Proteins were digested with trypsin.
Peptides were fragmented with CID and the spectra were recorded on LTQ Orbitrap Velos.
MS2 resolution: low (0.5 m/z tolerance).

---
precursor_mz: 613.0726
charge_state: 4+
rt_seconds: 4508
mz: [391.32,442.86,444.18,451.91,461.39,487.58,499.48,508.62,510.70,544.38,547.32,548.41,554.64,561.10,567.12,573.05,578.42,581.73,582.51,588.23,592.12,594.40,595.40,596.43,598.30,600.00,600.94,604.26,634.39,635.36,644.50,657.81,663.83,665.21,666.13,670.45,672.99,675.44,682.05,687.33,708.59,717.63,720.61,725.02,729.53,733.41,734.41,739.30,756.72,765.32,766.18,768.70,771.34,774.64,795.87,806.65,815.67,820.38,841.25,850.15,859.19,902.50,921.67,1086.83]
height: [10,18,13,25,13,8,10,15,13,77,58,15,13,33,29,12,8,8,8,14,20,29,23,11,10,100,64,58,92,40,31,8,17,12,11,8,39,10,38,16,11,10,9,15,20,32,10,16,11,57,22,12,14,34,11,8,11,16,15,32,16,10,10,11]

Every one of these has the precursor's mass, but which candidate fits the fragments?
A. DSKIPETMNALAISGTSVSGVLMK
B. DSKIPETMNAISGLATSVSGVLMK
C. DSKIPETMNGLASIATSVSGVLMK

B

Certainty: 0.99
Explained peaks: 391.32: y(3), 444.18: b(4), 451.91: b(8)^2, 461.39: y(9)^2, 544.38: b(10)^2, 547.32: y(5), 548.41: y(5) 13C, 581.73: y(12)^2, 634.39: y(6), 635.36: y(6) 13C, 644.50: b(12)^2, 670.45: b(6), 672.99: b(13)^2, 682.05: y(14)^2, 717.63: y(15)^2, 729.53: b(14)^2, 733.41: y(7), 734.41: y(7) 13C, 765.32: b(15)^2, 771.34: b(7), 774.64: y(16)^2, 815.67: b(16)^2, 820.38: y(8), 850.15: b(17)-H2O^2, 859.19: b(17)^2, 902.50: b(8), 921.67: y(9), 1086.83: b(22)^2